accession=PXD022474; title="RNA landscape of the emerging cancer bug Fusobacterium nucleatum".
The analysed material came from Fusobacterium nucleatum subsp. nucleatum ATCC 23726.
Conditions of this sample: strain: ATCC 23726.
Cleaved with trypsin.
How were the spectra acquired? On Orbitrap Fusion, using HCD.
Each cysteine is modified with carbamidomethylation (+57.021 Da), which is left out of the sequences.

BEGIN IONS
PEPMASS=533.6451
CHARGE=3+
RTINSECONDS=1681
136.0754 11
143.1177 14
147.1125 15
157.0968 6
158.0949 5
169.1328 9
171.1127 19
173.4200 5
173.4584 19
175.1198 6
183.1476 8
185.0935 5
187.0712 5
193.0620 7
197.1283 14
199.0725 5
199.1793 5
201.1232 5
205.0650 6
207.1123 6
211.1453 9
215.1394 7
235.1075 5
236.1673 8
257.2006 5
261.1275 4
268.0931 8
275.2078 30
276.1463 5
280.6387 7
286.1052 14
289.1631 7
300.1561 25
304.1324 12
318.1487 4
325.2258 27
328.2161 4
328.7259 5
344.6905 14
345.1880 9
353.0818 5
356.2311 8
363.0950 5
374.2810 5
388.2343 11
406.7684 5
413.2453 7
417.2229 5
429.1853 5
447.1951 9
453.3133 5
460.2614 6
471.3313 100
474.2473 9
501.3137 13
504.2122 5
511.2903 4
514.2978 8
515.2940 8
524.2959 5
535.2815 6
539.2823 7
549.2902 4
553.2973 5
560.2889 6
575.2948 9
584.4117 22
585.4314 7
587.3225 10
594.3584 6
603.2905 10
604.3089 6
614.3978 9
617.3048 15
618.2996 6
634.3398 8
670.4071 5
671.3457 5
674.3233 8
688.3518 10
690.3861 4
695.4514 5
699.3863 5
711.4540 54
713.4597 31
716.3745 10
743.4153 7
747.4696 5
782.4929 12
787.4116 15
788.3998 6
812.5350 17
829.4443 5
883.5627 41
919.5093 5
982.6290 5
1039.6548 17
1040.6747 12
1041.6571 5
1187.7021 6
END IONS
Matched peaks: {"147.1125": "y1", "275.2078": "y2", "374.2810": "y3", "471.3313": "y4", "236.1673": "y4^2+", "584.4117": "y5", "713.4597": "y6", "812.5350": "y7", "406.7684": "y7^2+", "883.5627": "y8", "982.6290": "y9", "1039.6548": "y10", "743.4153": "y14^2+", "171.1127": "b2", "300.1561": "b3", "413.2453": "b4", "617.3048": "b6", "716.3745": "b7", "787.4116": "b8", "257.2006": "y2-H2O", "695.4514": "y6-H2O", "553.2973": "b6-CH4SO", "143.1177": "a2", "304.1324": "int. M(ox)GV", "318.1487": "int. IM(ox)G", "325.2258": "int. PVK", "447.1951": "int. GEIM(ox)"}
Rank 1: IGEIM(ox)GVAVEIPVKK (confident)
Mods: oxidation on M5; Theoretical neutral mass: 1597.9113 Da; Precursor error: +1.3 ppm; Intensity explained: 45%; Bonds covered: 14 of 14; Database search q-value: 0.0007; From protein: Ion-translocating oxidoreductase complex subunit B (rnfB, D5RF75); Observed mass: 1597.913 Da; Residues whose order the peaks leave open: none